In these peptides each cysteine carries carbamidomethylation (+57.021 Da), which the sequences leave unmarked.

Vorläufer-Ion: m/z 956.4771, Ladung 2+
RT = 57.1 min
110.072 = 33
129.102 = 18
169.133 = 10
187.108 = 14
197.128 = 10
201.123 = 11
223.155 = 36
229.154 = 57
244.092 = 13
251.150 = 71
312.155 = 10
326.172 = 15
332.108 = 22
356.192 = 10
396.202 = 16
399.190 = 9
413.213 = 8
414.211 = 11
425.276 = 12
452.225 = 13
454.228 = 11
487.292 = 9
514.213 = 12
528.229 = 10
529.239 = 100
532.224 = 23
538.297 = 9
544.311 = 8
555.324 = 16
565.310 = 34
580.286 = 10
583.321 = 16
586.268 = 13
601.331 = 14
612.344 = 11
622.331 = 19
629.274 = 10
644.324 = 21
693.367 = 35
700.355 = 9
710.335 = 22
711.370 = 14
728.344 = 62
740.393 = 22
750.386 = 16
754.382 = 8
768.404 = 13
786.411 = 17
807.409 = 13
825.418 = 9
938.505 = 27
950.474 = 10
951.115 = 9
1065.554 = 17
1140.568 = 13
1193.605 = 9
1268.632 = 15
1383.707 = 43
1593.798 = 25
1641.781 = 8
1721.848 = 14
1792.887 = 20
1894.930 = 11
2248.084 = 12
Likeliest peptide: HLYDPKLGTDQPLDQAT, 99%
Modifications: none; Calculated mass: 1910.9374 Da; Mass error: +1.2 ppm; Intensity explained: 37%; Observed mass: 1910.940 Da; Order not fixed by the main ion series: H1-L2, P5-K6, L7-D10, P12-D14
Assigned peaks:
110.072 = 33 "immonium H"
129.102 = 18 "?"
169.133 = 10 "?"
187.108 = 14 "?"
197.128 = 10 "?"
201.123 = 11 "?"
223.155 = 36 "a2"
229.154 = 57 "?"
244.092 = 13 "?"
251.150 = 71 "b2"
312.155 = 10 "?"
326.172 = 15 "internal PLD"
332.108 = 22 "?"
356.192 = 10 "?"
396.202 = 16 "b3-H2O"
399.190 = 9 "?"
413.213 = 8 "?"
414.211 = 11 "b3"
425.276 = 12 "?"
452.225 = 13 "?"
454.228 = 11 "internal DQPL"
487.292 = 9 "?"
514.213 = 12 "?"
528.229 = 10 "?"
529.239 = 100 "b4"
532.224 = 23 "?"
538.297 = 9 "?"
544.311 = 8 "?"
555.324 = 16 "?"
565.310 = 34 "?"
580.286 = 10 "?"
583.321 = 16 "?"
586.268 = 13 "?"
601.331 = 14 "?"
612.344 = 11 "?"
622.331 = 19 "?"
629.274 = 10 "?"
644.324 = 21 "y6"
693.367 = 35 "?"
700.355 = 9 "?"
710.335 = 22 "?"
711.370 = 14 "?"
728.344 = 62 "?"
740.393 = 22 "?"
750.386 = 16 "?"
754.382 = 8 "b6"
768.404 = 13 "?"
786.411 = 17 "?"
807.409 = 13 "?"
825.418 = 9 "?"
938.505 = 27 "?"
950.474 = 10 "?"
951.115 = 9 "?"
1065.554 = 17 "?"
1140.568 = 13 "b10"
1193.605 = 9 "?"
1268.632 = 15 "b11"
1383.707 = 43 "y13"
1593.798 = 25 "b14"
1641.781 = 8 "?"
1721.848 = 14 "b15"
1792.887 = 20 "b16"
1894.930 = 11 "?"
2248.084 = 12 "?"

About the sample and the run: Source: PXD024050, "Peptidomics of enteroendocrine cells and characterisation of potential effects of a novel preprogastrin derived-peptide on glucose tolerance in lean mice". Species: Mus musculus. FACS-sorted cells or tissue homogenised in 6 M guanidine HCl, 80% acetonitrile precipitation, HLB µElution SPE, reduction and alkylation; nano-flow LC-MS/MS on Q Exactive Plus, data-dependent acquisition, PEAKS identification. Protease digestion: not performed.